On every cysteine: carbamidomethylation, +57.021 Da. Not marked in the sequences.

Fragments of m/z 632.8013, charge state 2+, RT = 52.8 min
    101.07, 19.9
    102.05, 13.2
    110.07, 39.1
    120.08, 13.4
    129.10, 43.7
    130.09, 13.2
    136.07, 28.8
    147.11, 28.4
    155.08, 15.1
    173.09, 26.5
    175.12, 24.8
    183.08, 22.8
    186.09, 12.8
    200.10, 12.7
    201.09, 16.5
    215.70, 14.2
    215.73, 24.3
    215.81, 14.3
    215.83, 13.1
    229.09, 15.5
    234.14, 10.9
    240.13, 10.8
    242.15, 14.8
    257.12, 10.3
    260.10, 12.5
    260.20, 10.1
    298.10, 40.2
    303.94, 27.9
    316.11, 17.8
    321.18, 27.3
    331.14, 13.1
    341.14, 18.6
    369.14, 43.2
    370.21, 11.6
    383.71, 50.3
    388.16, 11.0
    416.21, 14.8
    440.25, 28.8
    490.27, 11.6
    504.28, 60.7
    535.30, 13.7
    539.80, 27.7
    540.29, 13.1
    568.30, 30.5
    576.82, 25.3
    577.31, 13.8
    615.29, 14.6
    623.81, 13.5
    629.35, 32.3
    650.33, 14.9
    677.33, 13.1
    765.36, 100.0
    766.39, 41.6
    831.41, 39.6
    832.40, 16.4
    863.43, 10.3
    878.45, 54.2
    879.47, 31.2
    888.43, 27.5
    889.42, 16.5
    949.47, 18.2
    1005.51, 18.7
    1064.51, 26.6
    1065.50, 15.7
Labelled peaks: 102.05 [a1+]; 129.10 [y1-H2O+]; 130.09 [y1-NH3+]; 147.11 [y1+]; 173.09 [a2+]; 183.08 [b2-H2O+]; 201.09 [b2+]; 234.14 [y2+]; 298.10 [b3-H2O+]; 316.11 [b3+]; 321.18 [y3+]; 369.14 [b4-H2O+]; 535.30 [y5+]; 650.33 [y6+]; 765.36 [y7+]; 878.45 [y8+]; 949.47 [y9+]; 1064.51 [y10+]
Proposed peptide: EADAIDDTLSSK (99%)
Mods: none; Calculated mass: 1263.5830 Da; Precursor error: +4.0 ppm; Bond coverage: 9 of 11; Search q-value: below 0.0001; Protein's organism: Mus musculus; Measured neutral mass: 1263.588 Da; Order not shown by the fragments: E1-A2, T8-L9

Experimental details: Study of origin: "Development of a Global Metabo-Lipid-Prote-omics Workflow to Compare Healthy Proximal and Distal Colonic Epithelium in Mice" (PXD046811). This sample is of Mus musculus origin. Conditions of this sample: genotype: wild type; health: healthy. Protease used: trypsin. Instrument used: Q Exactive HF-X. Fragmentation used: HCD.